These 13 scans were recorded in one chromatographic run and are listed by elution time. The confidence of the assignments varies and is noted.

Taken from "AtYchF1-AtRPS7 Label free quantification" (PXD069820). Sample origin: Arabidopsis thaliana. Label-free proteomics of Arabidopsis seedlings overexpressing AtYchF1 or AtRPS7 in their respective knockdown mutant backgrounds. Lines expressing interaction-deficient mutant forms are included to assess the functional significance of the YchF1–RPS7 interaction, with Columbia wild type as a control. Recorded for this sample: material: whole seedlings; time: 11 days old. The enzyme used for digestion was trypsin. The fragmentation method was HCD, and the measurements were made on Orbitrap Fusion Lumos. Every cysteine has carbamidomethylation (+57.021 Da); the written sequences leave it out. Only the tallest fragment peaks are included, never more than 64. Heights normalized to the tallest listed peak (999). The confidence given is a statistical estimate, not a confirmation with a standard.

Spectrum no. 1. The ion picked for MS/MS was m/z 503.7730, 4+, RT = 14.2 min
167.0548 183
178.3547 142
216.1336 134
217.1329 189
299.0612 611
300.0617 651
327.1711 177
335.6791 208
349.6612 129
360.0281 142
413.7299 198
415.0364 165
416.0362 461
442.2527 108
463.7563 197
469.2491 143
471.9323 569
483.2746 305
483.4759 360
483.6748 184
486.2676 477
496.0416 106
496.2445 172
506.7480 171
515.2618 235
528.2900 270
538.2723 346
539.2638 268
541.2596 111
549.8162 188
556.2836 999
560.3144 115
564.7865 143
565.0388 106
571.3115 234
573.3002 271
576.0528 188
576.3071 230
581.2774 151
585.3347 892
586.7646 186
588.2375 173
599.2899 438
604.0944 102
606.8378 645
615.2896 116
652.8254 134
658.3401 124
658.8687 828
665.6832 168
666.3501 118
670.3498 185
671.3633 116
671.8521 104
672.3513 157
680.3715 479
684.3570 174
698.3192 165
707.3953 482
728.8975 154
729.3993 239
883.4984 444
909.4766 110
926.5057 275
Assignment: QRPSSPFASKPK(carb)EERPK (weak); or QRPSSPFASK(carb)PKEERPK (very weak); or (carb)-QRPSSPFASKPKEERPK (very weak); or QRPSSPFASKPKEERPK(carb) (very weak)
Too few site-determining ions to place the modification firmly.
Peak assignments under the best match: y7 926.5057, y7^2+ 463.7563, y10^2+ 606.8378, y11^2+ 680.3715, y12^2+ 728.8975, y12^3+ 486.2676, b4 469.2491, b5 556.2836, b6^2+ 327.1711, b14^3+ 538.2723, y7-NH3 909.4766, y11-H2O^2+ 671.3633, y11-NH3^2+ 671.8521, a5 528.2900, y11-NH3^2+ isotope 672.3513, y12^2+ isotope 729.3993

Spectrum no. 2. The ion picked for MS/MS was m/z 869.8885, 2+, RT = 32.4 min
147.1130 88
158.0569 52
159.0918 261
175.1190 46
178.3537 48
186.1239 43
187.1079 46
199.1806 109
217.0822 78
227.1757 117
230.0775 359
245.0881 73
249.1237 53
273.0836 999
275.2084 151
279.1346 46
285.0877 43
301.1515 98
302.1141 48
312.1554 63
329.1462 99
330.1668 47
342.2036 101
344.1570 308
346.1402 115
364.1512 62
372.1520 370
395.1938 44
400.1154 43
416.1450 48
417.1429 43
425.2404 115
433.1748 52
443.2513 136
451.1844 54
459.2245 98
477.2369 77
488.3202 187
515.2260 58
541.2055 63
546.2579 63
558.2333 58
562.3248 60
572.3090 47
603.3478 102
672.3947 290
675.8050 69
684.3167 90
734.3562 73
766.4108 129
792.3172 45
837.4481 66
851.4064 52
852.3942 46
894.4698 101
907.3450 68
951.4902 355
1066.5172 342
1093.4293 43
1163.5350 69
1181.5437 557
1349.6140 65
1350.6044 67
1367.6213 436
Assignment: (carb)-GGDVWDDGGAYDNVKK (strong)
Peak assignments: y1 147.1130, y2 275.2084, y4 488.3202, y5 603.3478, y6 766.4108, y7 837.4481, y8 894.4698, y9 951.4902, y10 1066.5172, y11 1181.5437, y12 1367.6213, y12^2+ 684.3167, b2 158.0569, b3 273.0836, b4 372.1520, b5 558.2333, y11-H2O 1163.5350, y12-H2O 1349.6140, y12-NH3 1350.6044, y12-NH3^2+ 675.8050, a3 245.0881, a4 344.1570, int(DN) 230.0775, int(WD) 302.1141, int(DNV) 329.1462, int(WDD) 417.1429, imm. W 159.0918

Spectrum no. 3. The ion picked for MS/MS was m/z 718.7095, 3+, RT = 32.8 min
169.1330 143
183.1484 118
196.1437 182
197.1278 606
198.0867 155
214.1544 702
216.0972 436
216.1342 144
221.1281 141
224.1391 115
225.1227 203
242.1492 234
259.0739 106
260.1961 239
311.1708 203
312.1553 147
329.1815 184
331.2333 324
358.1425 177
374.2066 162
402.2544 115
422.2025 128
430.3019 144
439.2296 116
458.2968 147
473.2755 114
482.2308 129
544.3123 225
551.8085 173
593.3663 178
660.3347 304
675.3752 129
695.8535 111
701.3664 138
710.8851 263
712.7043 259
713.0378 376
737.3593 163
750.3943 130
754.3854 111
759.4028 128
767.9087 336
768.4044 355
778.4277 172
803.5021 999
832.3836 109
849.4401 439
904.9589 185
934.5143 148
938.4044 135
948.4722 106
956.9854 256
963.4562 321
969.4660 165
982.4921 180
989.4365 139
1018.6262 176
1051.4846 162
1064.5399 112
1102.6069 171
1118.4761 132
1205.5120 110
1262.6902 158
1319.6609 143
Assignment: QLSQYNGTDESKPIYVAIK (very strong)
Peak assignments: y2 260.1961, y3 331.2333, y4 430.3019, y5 593.3663, y7 803.5021, y7^2+ 402.2544, y9 1018.6262, y11 1262.6902, y13^2+ 710.8851, y14^2+ 767.9087, y15^2+ 849.4401, y17^2+ 956.9854, b2 242.1492, b3 329.1815, y16-NH3^2+ 904.9589, y17-NH3^2+ 948.4722, b2-H2O 224.1391, b2-NH3 225.1227, b3-H2O 311.1708, b3-NH3 312.1553, b4-H2O 439.2296, b9-H2O 989.4365, b10-H2O 1118.4761, b11-H2O 1205.5120, a2 214.1544, precursor-H2O^3+ 712.7043, precursor-NH3^3+ 713.0378, int(SQ-H2O) 198.0867, int(SQ) 216.0972, int(SK) 216.1342, int(PIY) 374.2066, int(PIYV) 473.2755, int(PIYVA) 544.3123, y14^2+ isotope 768.4044

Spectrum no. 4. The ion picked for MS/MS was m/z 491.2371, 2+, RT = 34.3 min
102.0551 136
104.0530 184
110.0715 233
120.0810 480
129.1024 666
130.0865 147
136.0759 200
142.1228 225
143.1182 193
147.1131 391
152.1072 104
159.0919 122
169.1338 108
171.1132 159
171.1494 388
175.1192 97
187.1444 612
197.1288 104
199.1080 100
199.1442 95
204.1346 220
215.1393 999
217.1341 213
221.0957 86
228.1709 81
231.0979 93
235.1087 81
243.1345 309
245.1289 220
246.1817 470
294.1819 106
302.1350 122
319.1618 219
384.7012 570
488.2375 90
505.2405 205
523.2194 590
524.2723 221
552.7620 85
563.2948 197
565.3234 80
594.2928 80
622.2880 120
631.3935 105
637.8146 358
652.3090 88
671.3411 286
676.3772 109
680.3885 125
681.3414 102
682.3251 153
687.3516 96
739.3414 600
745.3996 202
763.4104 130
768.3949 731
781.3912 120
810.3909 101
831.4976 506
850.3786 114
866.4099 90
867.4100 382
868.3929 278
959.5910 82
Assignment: LESFWDGK (very strong)
Peak assignments: y1 147.1131, y2 204.1346, y3 319.1618, y4 505.2405, y5 652.3090, y6 739.3414, y7 868.3929, b2 243.1345, y1-H2O 129.1024, y1-NH3 130.0865, y3-NH3 302.1350, y7-H2O 850.3786, a2 215.1393, imm. E 102.0551, imm. F 120.0810, imm. W 159.0919

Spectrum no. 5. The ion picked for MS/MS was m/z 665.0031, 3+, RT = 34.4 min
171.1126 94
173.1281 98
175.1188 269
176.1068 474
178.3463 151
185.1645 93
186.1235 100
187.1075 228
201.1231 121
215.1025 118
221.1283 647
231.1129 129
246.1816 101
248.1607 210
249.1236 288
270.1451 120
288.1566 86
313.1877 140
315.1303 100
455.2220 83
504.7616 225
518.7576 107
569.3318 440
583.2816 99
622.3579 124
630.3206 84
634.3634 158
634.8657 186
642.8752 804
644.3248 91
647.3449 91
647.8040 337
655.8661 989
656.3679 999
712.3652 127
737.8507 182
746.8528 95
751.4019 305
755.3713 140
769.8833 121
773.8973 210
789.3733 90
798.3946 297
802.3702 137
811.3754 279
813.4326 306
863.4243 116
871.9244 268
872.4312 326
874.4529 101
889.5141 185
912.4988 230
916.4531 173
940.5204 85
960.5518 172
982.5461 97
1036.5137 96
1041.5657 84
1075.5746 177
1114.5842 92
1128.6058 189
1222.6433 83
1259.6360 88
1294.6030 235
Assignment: SGTSLSSLMSTNEKPPEVK with an M+1 precursor (strong)
Peak assignments: y2 246.1816, y5 569.3318, y8 940.5204, y9 1041.5657, y10 1128.6058, y11 1259.6360, y11^2+ 630.3206, y14^2+ 773.8973, b4-H2O 315.1303

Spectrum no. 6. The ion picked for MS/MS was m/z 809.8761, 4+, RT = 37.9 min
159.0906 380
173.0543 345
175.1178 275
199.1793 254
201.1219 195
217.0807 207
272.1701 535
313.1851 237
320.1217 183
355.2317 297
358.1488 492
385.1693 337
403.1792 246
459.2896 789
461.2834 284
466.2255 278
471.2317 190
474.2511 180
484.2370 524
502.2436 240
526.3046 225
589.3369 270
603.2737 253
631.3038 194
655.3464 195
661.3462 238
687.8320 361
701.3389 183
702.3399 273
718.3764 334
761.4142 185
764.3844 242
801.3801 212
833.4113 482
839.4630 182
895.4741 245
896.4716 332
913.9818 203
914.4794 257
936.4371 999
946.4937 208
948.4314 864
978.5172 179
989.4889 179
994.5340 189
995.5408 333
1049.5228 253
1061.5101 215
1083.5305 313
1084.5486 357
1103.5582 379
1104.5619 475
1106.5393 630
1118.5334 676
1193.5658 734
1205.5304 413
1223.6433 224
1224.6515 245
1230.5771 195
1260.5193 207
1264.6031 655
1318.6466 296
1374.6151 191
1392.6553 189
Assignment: (carb)-EFEAAHAGFEQLKTDDSAQGLDDEQSAKR (weak)
Peak assignments: y1 175.1178, y4 461.2834, y5 589.3369, y6 718.3764, y7 833.4113, y8 948.4314, y9 1061.5101, y10 1118.5334, y19^3+ 702.3399, b1 173.0543, b2 320.1217, b11 1260.5193

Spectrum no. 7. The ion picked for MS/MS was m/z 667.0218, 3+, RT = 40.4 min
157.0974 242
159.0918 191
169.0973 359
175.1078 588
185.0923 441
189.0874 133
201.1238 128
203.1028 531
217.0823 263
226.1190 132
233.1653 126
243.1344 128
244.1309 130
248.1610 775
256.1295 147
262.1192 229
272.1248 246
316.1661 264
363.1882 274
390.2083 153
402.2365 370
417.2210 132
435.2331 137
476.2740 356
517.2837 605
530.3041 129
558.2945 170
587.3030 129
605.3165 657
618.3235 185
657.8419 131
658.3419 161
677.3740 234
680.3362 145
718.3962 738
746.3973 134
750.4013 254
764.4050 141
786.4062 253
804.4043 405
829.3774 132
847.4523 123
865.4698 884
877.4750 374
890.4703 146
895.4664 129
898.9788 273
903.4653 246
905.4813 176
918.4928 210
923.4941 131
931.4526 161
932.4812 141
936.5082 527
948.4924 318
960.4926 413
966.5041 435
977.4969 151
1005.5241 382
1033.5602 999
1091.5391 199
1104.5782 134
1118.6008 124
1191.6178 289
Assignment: not identified

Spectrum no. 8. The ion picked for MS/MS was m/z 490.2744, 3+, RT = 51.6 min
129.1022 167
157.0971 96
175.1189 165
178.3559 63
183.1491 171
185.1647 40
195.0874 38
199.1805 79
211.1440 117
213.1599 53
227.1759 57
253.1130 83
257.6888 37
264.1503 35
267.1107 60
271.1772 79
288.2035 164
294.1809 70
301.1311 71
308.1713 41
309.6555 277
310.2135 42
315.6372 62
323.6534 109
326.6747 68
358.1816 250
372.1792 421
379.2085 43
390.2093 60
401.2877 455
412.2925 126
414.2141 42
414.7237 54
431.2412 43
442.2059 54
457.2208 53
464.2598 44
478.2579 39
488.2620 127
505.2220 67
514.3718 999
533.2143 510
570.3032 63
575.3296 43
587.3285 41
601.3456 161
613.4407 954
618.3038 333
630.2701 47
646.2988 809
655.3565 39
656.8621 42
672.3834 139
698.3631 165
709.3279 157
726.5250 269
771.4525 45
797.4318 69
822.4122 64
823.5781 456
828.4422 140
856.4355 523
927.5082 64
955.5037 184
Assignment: (carb)-LYHLQVALGHFK (very weak)
Peak assignments: y2 294.1809, y3 431.2412, y4 488.2620, y5 601.3456, y6 672.3834, y7 771.4525, y10^2+ 575.3296, y11^2+ 656.8621, b1 157.0971, b3 457.2208, b4 570.3032, b5 698.3631, b6 797.4318, y3-NH3 414.2141, y6-NH3 655.3565, a1 129.1022

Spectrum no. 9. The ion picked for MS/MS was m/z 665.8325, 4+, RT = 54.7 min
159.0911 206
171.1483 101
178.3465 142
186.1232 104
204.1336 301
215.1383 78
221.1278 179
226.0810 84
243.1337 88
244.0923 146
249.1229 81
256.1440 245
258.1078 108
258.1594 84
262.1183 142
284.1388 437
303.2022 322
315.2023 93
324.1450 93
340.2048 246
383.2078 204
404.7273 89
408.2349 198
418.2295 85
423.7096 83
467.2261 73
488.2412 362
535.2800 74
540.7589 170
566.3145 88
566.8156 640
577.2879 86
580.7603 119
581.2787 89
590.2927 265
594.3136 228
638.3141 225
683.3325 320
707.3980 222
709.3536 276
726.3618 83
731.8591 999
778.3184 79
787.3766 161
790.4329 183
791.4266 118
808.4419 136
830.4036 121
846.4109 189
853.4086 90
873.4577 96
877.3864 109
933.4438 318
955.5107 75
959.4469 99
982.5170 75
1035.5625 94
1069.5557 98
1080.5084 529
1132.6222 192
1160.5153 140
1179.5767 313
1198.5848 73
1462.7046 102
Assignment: VK(carb)HWITFNEPWVFSHAGYDVGK (weak); or (carb)-VKHWITFNEPWVFSHAGYDVGK (weak)
Too few site-determining ions to place the modification firmly.
Peak assignments under the best match: y2 204.1336, y3 303.2022, y4 418.2295, y6 638.3141, y7 709.3536, y8 846.4109, y8^2+ 423.7096, y9 933.4438, y9^2+ 467.2261, y10 1080.5084, y10^2+ 540.7589, y11 1179.5767, y11^2+ 590.2927, y12^2+ 683.3325, y13 1462.7046, y13^2+ 731.8591, y13^3+ 488.2412, y15^2+ 853.4086, b3 408.2349, b4 594.3136, b5 707.3980, b6 808.4419, b6^2+ 404.7273, b7 955.5107, b8 1069.5557, b8^2+ 535.2800, y2-H2O 186.1232, y14-H2O^2+ 787.3766, b4-NH3 577.2879, b6-H2O 790.4329, b6-NH3 791.4266, int(IT) 215.1383, int(TF-CO) 221.1278, int(NE-H2O) 226.0810, int(NE) 244.0923, int(TF) 249.1229, int(PW-CO) 256.1440, int(FN) 262.1183, int(PW) 284.1388, int(HW) 324.1450, int(PWV) 383.2078, imm. W 159.0911

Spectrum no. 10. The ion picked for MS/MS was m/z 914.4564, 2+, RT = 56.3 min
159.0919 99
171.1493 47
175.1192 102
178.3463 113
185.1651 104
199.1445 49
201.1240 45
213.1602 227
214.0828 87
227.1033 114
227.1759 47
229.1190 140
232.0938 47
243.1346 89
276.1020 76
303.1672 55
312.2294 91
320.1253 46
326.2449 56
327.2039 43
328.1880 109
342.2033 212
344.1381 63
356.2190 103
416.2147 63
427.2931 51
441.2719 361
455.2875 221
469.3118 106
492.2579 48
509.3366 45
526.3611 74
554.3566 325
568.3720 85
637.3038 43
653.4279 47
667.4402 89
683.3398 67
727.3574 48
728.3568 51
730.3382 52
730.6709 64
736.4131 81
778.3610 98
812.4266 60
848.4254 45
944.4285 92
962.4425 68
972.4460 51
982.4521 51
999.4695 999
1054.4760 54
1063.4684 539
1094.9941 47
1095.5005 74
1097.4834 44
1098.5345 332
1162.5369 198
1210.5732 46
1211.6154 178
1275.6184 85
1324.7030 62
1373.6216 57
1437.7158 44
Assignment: AVGYGTENGKDYWIVR (weak)
Peak assignments: y1 175.1192, y5 736.4131, y12 1437.7158, imm. W 159.0919

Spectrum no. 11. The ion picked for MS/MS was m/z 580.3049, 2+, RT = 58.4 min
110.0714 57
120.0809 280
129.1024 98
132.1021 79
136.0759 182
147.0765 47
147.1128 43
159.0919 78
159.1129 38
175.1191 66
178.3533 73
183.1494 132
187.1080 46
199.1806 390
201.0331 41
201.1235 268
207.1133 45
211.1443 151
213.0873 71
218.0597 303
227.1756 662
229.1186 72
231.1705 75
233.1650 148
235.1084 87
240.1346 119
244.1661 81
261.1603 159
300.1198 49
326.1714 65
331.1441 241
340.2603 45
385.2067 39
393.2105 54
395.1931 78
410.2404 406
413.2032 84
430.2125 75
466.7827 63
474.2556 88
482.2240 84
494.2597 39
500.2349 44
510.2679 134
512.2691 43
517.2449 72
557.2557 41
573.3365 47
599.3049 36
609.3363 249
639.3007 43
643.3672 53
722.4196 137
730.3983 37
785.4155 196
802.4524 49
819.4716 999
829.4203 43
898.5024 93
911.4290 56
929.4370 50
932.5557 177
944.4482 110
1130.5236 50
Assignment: GCIVSPDLSVL (strong)
Peak assignments: y1 132.1021, y2 231.1705, y6 643.3672, y7 730.3983, b2 218.0597, b3 331.1441, b4 430.2125, b5 517.2449, b9 929.4370, b9-H2O 911.4290

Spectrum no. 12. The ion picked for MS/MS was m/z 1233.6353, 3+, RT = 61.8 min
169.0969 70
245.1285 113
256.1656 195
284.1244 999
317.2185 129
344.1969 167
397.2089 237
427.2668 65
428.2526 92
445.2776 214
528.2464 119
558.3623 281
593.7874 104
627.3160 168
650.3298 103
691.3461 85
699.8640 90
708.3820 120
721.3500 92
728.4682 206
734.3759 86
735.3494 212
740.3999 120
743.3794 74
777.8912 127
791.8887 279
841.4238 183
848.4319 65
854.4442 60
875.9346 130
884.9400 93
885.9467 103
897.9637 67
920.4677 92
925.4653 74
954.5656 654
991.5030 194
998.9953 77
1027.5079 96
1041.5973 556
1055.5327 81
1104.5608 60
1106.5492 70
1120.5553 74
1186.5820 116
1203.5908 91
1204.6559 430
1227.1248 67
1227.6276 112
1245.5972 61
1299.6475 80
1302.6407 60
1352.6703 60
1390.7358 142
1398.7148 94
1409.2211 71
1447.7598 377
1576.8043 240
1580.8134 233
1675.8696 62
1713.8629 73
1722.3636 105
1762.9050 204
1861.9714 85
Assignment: (carb)-VLPADPFVINHPDEHLVSVEGWYSPEGIIQGIK (weak)
Peak assignments: y3 317.2185, y4 445.2776, y5 558.3623, y7 728.4682, y9 954.5656, y10 1041.5973, y11 1204.6559, y12 1390.7358, y13 1447.7598, y14 1576.8043, y15 1675.8696, y16 1762.9050, y17 1861.9714, y22^2+ 1227.1248, y24^2+ 1352.6703, y25^2+ 1409.2211, y28^2+ 1580.8134, y31^2+ 1722.3636, b2 256.1656, y4-H2O 427.2668, y4-NH3 428.2526, y31-NH3^2+ 1713.8629, precursor-H2O^3+ 1227.6276, int(PA) 169.0969, int(PF) 245.1285, int(PAD) 284.1244, int(PFV) 344.1969, int(LPAD) 397.2089, int(PADPF) 528.2464, int(PADPFV) 627.3160, int(PDEHLV) 691.3461, int(PFVINH) 708.3820

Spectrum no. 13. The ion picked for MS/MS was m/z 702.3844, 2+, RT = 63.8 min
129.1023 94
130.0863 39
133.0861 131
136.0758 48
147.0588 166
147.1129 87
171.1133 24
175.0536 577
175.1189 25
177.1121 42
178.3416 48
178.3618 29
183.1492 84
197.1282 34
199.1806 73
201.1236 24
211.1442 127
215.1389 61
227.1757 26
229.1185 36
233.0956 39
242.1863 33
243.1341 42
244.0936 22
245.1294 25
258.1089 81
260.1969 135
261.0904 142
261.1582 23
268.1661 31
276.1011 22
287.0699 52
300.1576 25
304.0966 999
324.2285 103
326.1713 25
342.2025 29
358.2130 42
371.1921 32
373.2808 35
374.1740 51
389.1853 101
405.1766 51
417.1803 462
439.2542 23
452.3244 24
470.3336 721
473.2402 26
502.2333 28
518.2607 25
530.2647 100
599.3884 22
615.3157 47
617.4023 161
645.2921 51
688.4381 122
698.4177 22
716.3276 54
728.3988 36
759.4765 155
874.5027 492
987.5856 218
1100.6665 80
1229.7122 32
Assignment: (carb)-MELIDAAFPLLK (strong)
Peak assignments: y1 147.1129, y2 260.1969, y3 373.2808, y4 470.3336, y5 617.4023, y6 688.4381, y7 759.4765, y8 874.5027, y9 987.5856, y10 1100.6665, y11 1229.7122, b1 175.0536, b2 304.0966, b3 417.1803, b4 530.2647, b5 645.2921, b6 716.3276, y1-H2O 129.1023, y1-NH3 130.0863, y2-H2O 242.1863, y4-H2O 452.3244, a1 147.0588, a2 276.1011, a3 389.1853, int(PL-CO) 183.1492, int(LI-CO) 199.1806, int(ID-CO) 201.1236, int(PL) 211.1442, int(EL-CO) 215.1389, int(LI) 227.1757, int(ID) 229.1185, int(EL) 243.1341, int(FP) 245.1294, int(DAA) 258.1089, int(IDA) 300.1576, int(PLL) 324.2285, int(LID) 342.2025, int(FPL) 358.2130, int(IDAA) 371.1921, int(DAAF) 405.1766